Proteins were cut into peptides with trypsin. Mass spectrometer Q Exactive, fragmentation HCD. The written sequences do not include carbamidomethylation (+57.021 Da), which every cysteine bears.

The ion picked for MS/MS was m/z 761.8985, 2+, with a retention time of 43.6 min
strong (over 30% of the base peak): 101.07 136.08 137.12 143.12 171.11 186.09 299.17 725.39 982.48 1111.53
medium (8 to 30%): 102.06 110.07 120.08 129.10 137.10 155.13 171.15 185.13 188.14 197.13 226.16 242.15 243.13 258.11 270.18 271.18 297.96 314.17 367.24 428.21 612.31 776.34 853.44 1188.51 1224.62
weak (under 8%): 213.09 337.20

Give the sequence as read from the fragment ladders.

The precursor's neutral mass is 1521.782 Da, given m/z 761.8985 and charge 2+.

The y-ion series, read from the C-terminus, with a start of 19.018 (water plus a proton):
y1 155.13: +136.11 = K(+8.01)
y2 226.16: +71.03 = A
y? 612.31: +386.15 = an open gap
y? 725.39: +113.08 = L/I
y? 853.44: +128.05 = Q
y? 982.48: +129.04 = E
y? 1111.53: +129.05 = E
y? 1224.62: +113.09 = L/I
Last y ion to whole peptide (MH+): 298.17 = an open gap

b series (read from the N-terminus; start 1.007, a proton):
b2 171.11: +170.10 = a gap (could be A + V, or G + L/I, in either order)
b3 299.17: +128.06 = Q

So far the sequence reads [170.10]QLEEQL[386.15]AK[Label:13C(6)15N(2)], with masses in place of the unread parts. Mass does not tell L from I, so L stands for either.

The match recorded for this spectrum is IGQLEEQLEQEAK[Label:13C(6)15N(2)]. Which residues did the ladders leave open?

170.10: IG, 170.106 by calculation
386.15: EQE, 386.144 by calculation
Calculated mass 1521.777 Da; observed 1521.782 Da.

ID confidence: almost certain, 99%
Fragment annotation: 155.13 y(1), 226.16 y(2), 612.31 y(5), 725.39 y(6), 853.44 y(7), 982.48 y(8), 1111.53 y(9), 1224.62 y(10), 171.11 b(2), 299.17 b(3), 137.12 y(1)-H2O, 337.20 y(3)-H2O, 143.12 a(2), 271.18 a(3), 186.09 int GQ, 242.15 int QL, 243.13 int LE, 258.11 int EQ, 428.21 int GQLE, 101.07 Q immonium, 102.06 E immonium